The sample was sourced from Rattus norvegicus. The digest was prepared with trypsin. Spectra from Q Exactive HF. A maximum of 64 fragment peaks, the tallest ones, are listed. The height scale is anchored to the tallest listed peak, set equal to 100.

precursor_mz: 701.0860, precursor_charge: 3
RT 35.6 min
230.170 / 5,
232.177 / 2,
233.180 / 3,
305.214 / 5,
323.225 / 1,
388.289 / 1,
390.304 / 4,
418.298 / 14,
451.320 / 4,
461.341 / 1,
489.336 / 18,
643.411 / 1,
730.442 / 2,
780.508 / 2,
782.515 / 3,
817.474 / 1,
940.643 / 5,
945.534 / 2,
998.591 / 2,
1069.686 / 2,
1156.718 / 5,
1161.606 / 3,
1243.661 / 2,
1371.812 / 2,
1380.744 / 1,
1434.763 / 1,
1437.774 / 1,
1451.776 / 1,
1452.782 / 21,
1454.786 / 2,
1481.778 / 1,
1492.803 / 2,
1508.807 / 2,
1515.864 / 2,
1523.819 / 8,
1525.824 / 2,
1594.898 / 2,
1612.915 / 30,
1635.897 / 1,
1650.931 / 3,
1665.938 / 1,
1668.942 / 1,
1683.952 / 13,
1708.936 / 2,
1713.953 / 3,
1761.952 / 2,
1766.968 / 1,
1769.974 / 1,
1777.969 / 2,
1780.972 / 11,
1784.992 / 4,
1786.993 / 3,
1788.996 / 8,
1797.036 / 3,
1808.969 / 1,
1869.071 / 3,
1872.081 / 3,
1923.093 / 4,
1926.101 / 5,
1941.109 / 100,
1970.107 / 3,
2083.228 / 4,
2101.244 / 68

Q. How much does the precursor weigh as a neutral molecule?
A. 2100.236 Da [(m/z − 1.00728) × 3].

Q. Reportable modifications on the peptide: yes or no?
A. Yes, the peptide is modified: a TMTpro tag on the N-terminus, a TMTpro tag on K11 and a TMTpro tag on K12.

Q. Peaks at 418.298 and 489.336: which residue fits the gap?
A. A difference of 71.038 is observed; it matches alanine (A), residue mass 71.037.

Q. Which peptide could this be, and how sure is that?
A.
* [+304.2071]-LAPGSSQSEGK[+304.2071]K[+304.2071] [99%]

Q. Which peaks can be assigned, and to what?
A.
451.320 y1
940.643 y3
1069.686 y4
1156.718 y5
1371.812 y7
1515.864 y9
1612.915 y10
1683.952 y11
418.298 b1
489.336 b2
643.411 b4
730.442 b5
817.474 b6
945.534 b7
1161.606 b9
1650.931 b11
1594.898 y10-18
1665.938 y11-18
390.304 a1
461.341 a2
2101.244 precursor
305.214 intact tag

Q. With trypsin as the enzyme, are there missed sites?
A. Yes: after K11 (1 in all).

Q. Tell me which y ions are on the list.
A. y1, y3, y4, y5, y7, y9, y10 and y11.

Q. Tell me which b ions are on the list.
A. b1, b2, b4, b5, b6, b7, b9 and b11.